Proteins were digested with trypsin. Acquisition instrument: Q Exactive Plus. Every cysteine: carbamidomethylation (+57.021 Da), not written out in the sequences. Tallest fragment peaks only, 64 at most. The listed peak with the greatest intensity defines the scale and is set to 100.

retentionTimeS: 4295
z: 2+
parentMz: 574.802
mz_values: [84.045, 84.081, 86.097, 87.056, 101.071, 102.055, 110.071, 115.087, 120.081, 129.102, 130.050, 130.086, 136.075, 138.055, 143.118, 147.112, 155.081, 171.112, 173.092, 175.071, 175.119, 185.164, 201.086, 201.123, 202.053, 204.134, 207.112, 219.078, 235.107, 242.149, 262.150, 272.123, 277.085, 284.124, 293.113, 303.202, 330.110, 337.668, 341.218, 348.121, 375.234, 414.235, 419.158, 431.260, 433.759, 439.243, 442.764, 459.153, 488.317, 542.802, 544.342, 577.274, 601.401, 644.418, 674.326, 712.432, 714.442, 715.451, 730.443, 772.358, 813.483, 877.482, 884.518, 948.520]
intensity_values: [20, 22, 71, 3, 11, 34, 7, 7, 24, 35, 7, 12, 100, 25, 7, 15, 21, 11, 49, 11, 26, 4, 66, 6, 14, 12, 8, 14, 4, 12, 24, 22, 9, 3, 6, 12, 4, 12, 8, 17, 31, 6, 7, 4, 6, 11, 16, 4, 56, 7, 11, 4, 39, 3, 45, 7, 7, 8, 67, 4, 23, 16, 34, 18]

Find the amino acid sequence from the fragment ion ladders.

For the precursor at m/z 574.802 in charge state 2+, the neutral mass is 1147.589 Da.

Take water plus a proton (19.018) as the start and read the y series from the C-terminus:
y1 175.119: +156.101 = R
y2 262.150: +87.031 = S
y3 375.234: +113.084 = L/I
y4 488.317: +113.083 = L/I
y5 601.401: +113.084 = L/I
y6 730.443: +129.042 = E
y7 877.482: +147.039 = M(+15.99)
y8 948.520: +71.038 = A
Remainder from the last y ion to MH+: 200.08 = a gap consistent with A + E

We read the b series from the N-terminus, starting from a proton (1.007):
b2 201.086: +200.079 = a gap consistent with A + E
b3 272.123: +71.037 = A
b4 419.158: +147.035 = M(+15.99)

These steps get as far as [200.079]AM[Oxidation]ELLLSR, leaving the gaps open. Any L could be I.

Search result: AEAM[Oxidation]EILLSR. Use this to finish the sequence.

200.079 = AE (calculated 200.080)
Total: 1147.591 Da calculated, 1147.589 Da from the precursor.

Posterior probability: 99%
Annotated peaks:
84.045  E-H2O immonium
86.097  L/I immonium
102.055  E immonium
173.092  a2
175.119  y1
201.086  b2
201.123  int(LS)
219.078  int(AM[Oxidation])
262.150  y2
272.123  b3
277.085  int(M[Oxidation]E)
330.110  int(EAM[Oxidation]-H2O)
348.121  int(EAM[Oxidation])
375.234  y3
419.158  b4
439.243  y7++
488.317  y4
542.802  parent-CH4SO++
601.401  y5
712.432  y6-H2O
730.443  y6
813.483  y7-CH4SO
877.482  y7
884.518  y8-CH4SO
948.520  y8